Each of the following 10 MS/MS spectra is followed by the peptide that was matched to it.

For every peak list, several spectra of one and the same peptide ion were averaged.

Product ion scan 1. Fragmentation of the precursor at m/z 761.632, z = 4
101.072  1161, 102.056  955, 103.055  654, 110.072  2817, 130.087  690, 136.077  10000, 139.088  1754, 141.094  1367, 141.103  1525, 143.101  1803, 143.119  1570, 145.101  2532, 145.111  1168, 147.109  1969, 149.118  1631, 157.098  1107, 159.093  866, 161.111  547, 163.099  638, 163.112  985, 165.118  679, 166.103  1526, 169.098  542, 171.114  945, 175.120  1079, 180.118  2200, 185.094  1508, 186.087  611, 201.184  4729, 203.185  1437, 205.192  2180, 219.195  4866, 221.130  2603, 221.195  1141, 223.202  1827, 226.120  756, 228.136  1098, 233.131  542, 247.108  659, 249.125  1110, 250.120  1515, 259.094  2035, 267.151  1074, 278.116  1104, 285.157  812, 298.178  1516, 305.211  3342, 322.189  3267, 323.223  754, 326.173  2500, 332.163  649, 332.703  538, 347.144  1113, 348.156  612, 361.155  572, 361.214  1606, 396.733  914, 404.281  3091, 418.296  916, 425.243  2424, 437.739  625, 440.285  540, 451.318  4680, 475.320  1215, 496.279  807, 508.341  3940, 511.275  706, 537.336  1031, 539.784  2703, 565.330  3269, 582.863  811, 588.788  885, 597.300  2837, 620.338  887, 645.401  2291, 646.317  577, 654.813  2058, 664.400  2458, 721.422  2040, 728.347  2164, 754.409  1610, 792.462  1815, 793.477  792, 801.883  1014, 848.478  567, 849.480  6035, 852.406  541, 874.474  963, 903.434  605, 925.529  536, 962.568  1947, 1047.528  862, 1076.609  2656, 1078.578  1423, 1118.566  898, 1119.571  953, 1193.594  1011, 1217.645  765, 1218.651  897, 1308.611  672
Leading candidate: (+304.21)-PYVGAGINYTTFFDN(+0.98)GFNDHGK(+304.21)
How sure: 99%
Species: Escherichia coli
What each peak is: [(451.318, "y1"), (508.341, "y2"), (645.401, "y3"), (874.474, "y5"), (437.739, "y5(2+)"), (511.275, "y6(2+)"), (539.784, "y7(2+)"), (1193.594, "y8"), (597.300, "y8(2+)"), (1308.611, "y9"), (654.813, "y9(2+)"), (728.347, "y10(2+)"), (801.883, "y11(2+)"), (852.406, "y12(2+)"), (565.330, "b2"), (664.400, "b3"), (721.422, "b4"), (792.462, "b5"), (849.480, "b6"), (962.568, "b7"), (1076.609, "b8"), (588.788, "y8-NH3(2+)"), (537.336, "a2"), (186.087, "int GAG"), (228.136, "int VGA"), (285.157, "int GIN"), (110.072, "imm. H"), (136.077, "imm. Y"), (305.211, "intact tag"), (793.477, "b5+i")]

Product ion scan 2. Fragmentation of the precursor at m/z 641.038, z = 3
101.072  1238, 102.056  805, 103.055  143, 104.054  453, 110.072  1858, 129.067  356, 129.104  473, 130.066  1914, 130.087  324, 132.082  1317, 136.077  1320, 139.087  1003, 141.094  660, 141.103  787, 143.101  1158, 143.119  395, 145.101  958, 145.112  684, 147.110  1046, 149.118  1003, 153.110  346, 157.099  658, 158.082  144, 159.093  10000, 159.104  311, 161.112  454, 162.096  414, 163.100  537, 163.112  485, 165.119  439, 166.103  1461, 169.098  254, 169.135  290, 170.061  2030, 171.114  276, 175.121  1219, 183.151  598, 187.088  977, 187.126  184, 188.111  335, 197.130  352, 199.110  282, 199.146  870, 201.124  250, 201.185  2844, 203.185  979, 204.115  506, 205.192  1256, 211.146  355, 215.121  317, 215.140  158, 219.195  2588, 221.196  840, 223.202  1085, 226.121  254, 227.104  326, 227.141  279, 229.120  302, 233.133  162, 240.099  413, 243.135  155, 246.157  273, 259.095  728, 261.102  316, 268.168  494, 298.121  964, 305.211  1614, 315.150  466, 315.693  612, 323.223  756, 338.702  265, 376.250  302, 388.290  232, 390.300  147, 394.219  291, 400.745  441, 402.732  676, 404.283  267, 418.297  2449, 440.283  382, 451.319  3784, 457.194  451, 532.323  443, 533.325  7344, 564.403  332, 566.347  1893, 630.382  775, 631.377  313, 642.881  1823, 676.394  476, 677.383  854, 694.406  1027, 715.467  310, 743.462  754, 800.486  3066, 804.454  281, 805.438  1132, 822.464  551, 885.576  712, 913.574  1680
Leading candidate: (+304.21)-LDPLGLWQQDK(+304.21)
How sure: 99%
Species: Escherichia coli
What each peak is: [(451.319, "y1"), (566.347, "y2"), (694.406, "y3"), (822.464, "y4"), (418.297, "b1"), (533.325, "b2"), (630.382, "b3"), (743.462, "b4"), (800.486, "b5"), (913.574, "b6"), (676.394, "y3-H2O"), (677.383, "y3-NH3"), (338.702, "y3-H2O(2+)"), (804.454, "y4-H2O"), (805.438, "y4-NH3"), (402.732, "y4-H2O(2+)"), (390.300, "a1"), (715.467, "a4"), (885.576, "a6"), (268.168, "int PLG"), (101.072, "imm. Q"), (159.093, "imm. W"), (305.211, "intact tag"), (631.377, "b3+i")]

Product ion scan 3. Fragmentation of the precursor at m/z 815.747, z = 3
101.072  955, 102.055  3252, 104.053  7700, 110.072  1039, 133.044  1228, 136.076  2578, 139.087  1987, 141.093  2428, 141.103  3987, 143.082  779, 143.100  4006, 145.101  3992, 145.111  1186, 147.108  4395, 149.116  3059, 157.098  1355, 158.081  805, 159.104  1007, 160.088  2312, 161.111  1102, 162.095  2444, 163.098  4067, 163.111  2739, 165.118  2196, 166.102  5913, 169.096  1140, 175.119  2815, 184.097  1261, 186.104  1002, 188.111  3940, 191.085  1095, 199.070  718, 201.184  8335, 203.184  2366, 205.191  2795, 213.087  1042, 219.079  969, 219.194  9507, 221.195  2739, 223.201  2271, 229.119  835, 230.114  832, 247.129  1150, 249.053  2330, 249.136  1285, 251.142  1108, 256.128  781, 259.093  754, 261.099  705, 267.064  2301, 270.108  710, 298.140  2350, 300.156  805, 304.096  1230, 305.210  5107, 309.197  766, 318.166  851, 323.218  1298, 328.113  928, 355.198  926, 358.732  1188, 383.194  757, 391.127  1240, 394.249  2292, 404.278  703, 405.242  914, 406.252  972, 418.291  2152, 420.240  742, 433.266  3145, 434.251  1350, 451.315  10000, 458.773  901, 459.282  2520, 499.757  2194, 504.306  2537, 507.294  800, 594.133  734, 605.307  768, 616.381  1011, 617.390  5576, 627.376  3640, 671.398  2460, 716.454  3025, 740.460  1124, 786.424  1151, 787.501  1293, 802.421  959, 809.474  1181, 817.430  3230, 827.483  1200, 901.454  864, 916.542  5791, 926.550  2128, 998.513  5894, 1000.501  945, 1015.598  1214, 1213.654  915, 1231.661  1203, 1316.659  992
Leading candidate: (+304.21)-PGPALSVSMGDMPDDGYK(+304.21)
How sure: 99%
What each peak is: [(451.315, "y1"), (671.398, "y3"), (786.424, "y4"), (901.454, "y5"), (998.513, "y6"), (499.757, "y6(2+)"), (459.282, "b2"), (627.376, "b4"), (740.460, "b5"), (827.483, "b6"), (926.550, "b7"), (1316.659, "b11"), (809.474, "b6-H2O"), (304.096, "int MGD"), (328.113, "int PDD"), (391.127, "int SMGD"), (104.053, "imm. M"), (136.076, "imm. Y"), (305.210, "intact tag")]

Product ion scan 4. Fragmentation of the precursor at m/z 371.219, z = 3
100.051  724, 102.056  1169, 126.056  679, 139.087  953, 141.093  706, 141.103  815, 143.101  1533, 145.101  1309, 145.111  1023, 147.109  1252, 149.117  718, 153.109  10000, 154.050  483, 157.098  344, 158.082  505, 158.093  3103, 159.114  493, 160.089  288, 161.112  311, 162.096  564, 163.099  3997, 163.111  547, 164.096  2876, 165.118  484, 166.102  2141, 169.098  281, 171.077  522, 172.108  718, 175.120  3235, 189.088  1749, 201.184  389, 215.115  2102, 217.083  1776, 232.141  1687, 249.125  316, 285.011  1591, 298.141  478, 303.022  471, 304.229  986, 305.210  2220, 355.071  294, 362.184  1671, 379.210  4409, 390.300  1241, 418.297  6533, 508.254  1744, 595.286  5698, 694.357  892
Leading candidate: (+304.21)-IVSEFGR
How sure: 99%
Species: Escherichia coli
What each peak is: [(175.120, "y1"), (232.141, "y2"), (379.210, "y3"), (508.254, "y4"), (595.286, "y5"), (694.357, "y6"), (418.297, "b1"), (158.093, "y1-NH3"), (215.115, "y2-NH3"), (362.184, "y3-NH3"), (390.300, "a1"), (189.088, "int SE-CO"), (217.083, "int SE"), (102.056, "imm. E"), (305.210, "intact tag")]

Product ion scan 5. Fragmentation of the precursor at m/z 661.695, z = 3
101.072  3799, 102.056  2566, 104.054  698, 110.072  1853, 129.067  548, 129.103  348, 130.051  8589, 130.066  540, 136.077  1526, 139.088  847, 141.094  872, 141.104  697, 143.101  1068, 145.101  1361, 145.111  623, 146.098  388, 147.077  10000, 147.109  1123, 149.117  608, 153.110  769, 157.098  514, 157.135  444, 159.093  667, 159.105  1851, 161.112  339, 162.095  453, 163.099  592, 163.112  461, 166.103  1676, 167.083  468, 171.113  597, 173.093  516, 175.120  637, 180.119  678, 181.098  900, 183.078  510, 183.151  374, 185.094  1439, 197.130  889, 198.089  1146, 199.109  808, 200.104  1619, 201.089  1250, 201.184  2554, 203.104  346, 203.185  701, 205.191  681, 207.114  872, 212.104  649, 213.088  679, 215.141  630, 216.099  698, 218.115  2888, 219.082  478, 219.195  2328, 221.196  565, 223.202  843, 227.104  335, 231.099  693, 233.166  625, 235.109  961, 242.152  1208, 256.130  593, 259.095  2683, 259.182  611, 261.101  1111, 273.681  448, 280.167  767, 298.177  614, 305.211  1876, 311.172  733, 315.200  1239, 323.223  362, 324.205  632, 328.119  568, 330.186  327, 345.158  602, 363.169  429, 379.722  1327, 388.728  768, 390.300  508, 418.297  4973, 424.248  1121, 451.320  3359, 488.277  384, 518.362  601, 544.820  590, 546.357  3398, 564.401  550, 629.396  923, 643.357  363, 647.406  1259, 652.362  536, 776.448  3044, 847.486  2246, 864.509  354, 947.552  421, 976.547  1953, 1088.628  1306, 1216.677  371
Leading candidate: (+304.21)-LQTEAQLQSFITTAQ
How sure: 99%
Species: Escherichia coli
What each peak is: [(147.077, "y1"), (218.115, "y2"), (418.297, "b1"), (546.357, "b2"), (647.406, "b3"), (776.448, "b4"), (847.486, "b5"), (1088.628, "b7"), (1216.677, "b8"), (129.067, "y1-H2O"), (130.051, "y1-NH3"), (200.104, "y2-H2O"), (201.089, "y2-NH3"), (629.396, "b3-H2O"), (390.300, "a1"), (518.362, "a2"), (345.158, "int QSF-H2O"), (363.169, "int QSF"), (101.072, "imm. Q"), (102.056, "imm. E"), (305.211, "intact tag")]

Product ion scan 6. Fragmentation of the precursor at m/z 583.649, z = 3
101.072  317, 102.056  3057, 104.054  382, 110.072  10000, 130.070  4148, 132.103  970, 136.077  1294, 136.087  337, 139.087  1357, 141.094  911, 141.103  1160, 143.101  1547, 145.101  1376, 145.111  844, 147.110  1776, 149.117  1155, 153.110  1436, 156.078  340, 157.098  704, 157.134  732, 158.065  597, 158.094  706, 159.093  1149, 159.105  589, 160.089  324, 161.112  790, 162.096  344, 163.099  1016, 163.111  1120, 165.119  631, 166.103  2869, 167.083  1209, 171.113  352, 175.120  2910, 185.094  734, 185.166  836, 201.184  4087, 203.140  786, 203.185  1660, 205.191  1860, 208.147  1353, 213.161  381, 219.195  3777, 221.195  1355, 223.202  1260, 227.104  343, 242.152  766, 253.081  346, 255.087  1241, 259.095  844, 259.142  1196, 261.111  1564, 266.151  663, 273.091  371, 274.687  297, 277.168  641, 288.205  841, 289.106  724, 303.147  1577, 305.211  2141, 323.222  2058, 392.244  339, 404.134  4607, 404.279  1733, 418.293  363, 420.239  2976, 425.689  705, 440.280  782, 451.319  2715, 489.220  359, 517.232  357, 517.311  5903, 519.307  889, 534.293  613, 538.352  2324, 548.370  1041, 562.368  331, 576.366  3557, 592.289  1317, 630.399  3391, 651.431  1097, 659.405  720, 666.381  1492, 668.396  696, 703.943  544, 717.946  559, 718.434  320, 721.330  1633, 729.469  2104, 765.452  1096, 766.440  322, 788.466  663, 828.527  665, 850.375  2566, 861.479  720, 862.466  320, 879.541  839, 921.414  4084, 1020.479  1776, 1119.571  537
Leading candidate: (+304.21)-N(+0.98)GDEEAVVLGAITR
How sure: 99%
Species: Escherichia coli
What each peak is: [(175.120, "y1"), (517.311, "y5"), (630.399, "y6"), (729.469, "y7"), (828.527, "y8"), (420.239, "b1"), (592.289, "b3"), (721.330, "b4"), (850.375, "b5"), (921.414, "b6"), (1020.479, "b7"), (1119.571, "b8"), (158.094, "y1-NH3"), (259.142, "y2-NH3"), (392.244, "a1"), (242.152, "int LGA"), (102.056, "imm. E"), (305.211, "intact tag")]

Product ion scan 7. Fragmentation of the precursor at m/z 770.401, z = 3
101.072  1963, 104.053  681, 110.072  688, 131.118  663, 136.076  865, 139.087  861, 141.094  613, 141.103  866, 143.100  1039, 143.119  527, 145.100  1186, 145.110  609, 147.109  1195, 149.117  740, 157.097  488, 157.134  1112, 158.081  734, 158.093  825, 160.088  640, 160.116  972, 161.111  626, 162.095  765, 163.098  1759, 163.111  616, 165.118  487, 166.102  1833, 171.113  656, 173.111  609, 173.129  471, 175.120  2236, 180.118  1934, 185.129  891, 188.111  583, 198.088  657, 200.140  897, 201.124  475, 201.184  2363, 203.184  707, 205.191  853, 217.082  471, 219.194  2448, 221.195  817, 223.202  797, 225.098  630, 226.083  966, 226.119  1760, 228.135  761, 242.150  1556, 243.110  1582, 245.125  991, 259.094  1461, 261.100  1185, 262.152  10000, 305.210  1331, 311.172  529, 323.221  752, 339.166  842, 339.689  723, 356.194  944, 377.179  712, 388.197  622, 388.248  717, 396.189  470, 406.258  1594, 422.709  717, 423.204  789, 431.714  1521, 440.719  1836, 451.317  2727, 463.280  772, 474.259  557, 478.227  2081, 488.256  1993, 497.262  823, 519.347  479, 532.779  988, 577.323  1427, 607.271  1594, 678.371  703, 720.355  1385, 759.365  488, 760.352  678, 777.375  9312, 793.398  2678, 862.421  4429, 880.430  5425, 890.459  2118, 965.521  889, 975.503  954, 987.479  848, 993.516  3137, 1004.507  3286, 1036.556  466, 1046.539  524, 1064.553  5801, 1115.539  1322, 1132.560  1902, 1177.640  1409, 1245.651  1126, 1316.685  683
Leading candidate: (+304.21)-TGNTDSLALQNIGLETDSR
How sure: 99%
Species: Escherichia coli
What each peak is: [(175.120, "y1"), (262.152, "y2"), (377.179, "y3"), (478.227, "y4"), (607.271, "y5"), (720.355, "y6"), (777.375, "y7"), (890.459, "y8"), (1004.507, "y9"), (1132.560, "y10"), (1245.651, "y11"), (1316.685, "y12"), (406.258, "b1"), (463.280, "b2"), (577.323, "b3"), (678.371, "b4"), (793.398, "b5"), (880.430, "b6"), (993.516, "b7"), (1064.553, "b8"), (1177.640, "b9"), (158.093, "y1-NH3"), (245.125, "y2-NH3"), (759.365, "y7-H2O"), (760.352, "y7-NH3"), (987.479, "y9-NH3"), (1115.539, "y10-NH3"), (862.421, "b6-H2O"), (975.503, "b7-H2O"), (1046.539, "b8-H2O"), (965.521, "a7"), (1036.556, "a8"), (143.119, "int IG-CO"), (157.134, "int LA-CO"), (171.113, "int IG"), (173.129, "int SL-CO"), (185.129, "int LA"), (200.140, "int NI-CO"), (201.124, "int SL"), (217.082, "int TD"), (228.135, "int NI"), (242.150, "int LQ"), (243.110, "int QN"), (356.194, "int LQN"), (101.072, "imm. Q"), (305.210, "intact tag")]

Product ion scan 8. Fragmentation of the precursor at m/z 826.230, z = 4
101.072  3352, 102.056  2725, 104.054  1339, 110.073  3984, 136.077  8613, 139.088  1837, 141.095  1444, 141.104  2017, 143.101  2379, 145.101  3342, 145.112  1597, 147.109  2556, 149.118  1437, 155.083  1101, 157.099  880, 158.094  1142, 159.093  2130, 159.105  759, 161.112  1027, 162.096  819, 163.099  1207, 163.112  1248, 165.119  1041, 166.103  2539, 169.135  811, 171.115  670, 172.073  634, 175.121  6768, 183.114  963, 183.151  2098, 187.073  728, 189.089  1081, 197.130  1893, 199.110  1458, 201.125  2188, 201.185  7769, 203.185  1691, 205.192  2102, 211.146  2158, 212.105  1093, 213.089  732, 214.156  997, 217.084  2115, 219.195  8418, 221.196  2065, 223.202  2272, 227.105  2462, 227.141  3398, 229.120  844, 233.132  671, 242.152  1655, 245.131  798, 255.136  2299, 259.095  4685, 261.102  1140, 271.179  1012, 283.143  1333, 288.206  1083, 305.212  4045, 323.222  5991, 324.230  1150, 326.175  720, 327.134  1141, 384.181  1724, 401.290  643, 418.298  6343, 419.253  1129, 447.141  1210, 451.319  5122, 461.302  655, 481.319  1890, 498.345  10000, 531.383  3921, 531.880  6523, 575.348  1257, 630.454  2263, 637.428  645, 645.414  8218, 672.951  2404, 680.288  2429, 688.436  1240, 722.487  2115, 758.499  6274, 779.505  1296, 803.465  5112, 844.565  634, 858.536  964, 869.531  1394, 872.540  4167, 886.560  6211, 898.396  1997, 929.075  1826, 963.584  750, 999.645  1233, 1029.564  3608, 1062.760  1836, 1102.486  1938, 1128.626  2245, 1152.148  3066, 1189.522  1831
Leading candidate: (+304.21)-LIVK(+304.21)PNAVNGELSEDDIQLFPLLR
How sure: 99%
Species: Escherichia coli
What each peak is: [(175.121, "y1"), (288.206, "y2"), (401.290, "y3"), (498.345, "y4"), (645.414, "y5"), (758.499, "y6"), (886.560, "y7"), (999.645, "y8"), (418.298, "b1"), (531.383, "b2"), (630.454, "b3"), (1062.760, "b4"), (531.880, "b4(2+)"), (637.428, "b6(2+)"), (672.951, "b7(2+)"), (722.487, "b8(2+)"), (779.505, "b9(2+)"), (872.540, "b11(2+)"), (929.075, "b12(2+)"), (1152.148, "b16(2+)"), (158.094, "y1-NH3"), (271.179, "y2-NH3"), (481.319, "y4-NH3"), (869.531, "y7-NH3"), (283.143, "int PNA"), (324.230, "int PLL"), (447.141, "int SEDD"), (101.072, "imm. Q"), (102.056, "imm. E"), (305.212, "intact tag")]

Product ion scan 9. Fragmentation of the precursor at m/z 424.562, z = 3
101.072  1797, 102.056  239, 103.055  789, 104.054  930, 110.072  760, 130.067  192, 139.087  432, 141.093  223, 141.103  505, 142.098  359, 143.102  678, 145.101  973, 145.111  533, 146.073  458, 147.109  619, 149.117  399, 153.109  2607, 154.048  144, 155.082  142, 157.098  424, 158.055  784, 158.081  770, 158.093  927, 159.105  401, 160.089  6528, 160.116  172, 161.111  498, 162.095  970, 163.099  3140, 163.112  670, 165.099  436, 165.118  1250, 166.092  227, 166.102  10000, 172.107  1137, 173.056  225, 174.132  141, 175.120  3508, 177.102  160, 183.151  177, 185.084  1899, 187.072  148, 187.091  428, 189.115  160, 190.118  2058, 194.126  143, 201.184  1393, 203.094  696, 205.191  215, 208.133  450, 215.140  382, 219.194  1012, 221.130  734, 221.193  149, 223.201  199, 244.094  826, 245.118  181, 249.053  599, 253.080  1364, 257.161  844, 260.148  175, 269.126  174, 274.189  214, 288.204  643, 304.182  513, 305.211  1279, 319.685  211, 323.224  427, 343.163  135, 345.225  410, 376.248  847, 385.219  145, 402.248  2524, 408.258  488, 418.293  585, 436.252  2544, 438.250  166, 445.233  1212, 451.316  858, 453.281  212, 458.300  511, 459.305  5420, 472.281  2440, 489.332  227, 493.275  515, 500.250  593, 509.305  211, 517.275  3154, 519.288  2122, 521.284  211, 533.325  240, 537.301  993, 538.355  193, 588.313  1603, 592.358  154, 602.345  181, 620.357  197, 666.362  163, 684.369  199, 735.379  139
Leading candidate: (+304.21)-MTFAN(+0.98)GAVR
How sure: 99%
Species: Escherichia coli
What each peak is: [(175.120, "y1"), (274.189, "y2"), (345.225, "y3"), (402.248, "y4"), (517.275, "y5"), (588.313, "y6"), (735.379, "y7"), (436.252, "b1"), (537.301, "b2"), (684.369, "b3"), (158.093, "y1-NH3"), (257.161, "y2-NH3"), (385.219, "y4-NH3"), (500.250, "y5-NH3"), (519.288, "b2-H2O"), (666.362, "b3-H2O"), (408.258, "a1"), (509.305, "a2"), (244.094, "int AN(+0.98)G"), (343.163, "int N(+0.98)GAV"), (104.054, "imm. M"), (305.211, "intact tag")]

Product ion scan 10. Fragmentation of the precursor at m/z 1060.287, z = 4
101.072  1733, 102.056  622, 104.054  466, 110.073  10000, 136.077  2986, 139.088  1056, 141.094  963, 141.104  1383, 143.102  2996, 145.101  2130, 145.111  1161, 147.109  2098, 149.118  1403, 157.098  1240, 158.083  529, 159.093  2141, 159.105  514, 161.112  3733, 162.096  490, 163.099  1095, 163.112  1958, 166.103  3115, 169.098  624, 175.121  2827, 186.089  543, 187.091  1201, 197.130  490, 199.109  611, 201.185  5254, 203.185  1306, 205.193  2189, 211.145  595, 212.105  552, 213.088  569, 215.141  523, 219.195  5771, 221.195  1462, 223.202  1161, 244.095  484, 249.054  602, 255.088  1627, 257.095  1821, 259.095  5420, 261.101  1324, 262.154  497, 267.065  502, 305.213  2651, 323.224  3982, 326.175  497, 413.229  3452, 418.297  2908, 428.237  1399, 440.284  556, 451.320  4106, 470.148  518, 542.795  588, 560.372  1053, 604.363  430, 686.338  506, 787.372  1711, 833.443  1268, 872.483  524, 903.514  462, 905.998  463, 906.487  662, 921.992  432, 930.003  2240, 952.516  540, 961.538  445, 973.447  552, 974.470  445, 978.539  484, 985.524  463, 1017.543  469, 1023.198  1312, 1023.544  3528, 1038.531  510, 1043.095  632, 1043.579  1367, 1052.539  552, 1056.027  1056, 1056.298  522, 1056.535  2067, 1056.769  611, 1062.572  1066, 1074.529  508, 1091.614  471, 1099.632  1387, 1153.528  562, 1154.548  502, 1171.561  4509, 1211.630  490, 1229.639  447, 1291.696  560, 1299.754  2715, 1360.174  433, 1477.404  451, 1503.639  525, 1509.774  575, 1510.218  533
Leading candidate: (+304.21)-RLPELMSLLRDDDILILTADHGC(+57.02)DPTWTGTDHTR
How sure: 90%
Species: Escherichia coli
What each peak is: [(175.121, "y1"), (413.229, "y3"), (686.338, "y6"), (787.372, "y7"), (973.447, "y8"), (1074.529, "y9"), (1171.561, "y10"), (1503.639, "y13"), (872.483, "b12(2+)"), (930.003, "b13(2+)"), (1043.095, "b15(2+)"), (1099.632, "b16(2+)"), (1299.754, "b20(2+)"), (1023.198, "b24(3+)"), (1153.528, "y10-H2O"), (1154.548, "y10-NH3"), (1056.027, "prec-NH3(4+)"), (470.148, "int DHGC(+57.02)"), (102.056, "imm. E"), (104.054, "imm. M"), (110.073, "imm. H"), (159.093, "imm. W"), (305.213, "intact tag"), (1023.544, "b24(3+)+i"), (1043.579, "b15(2+)+i")]

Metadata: Sample: Escherichia coli. Ion dissociation was performed by HCD.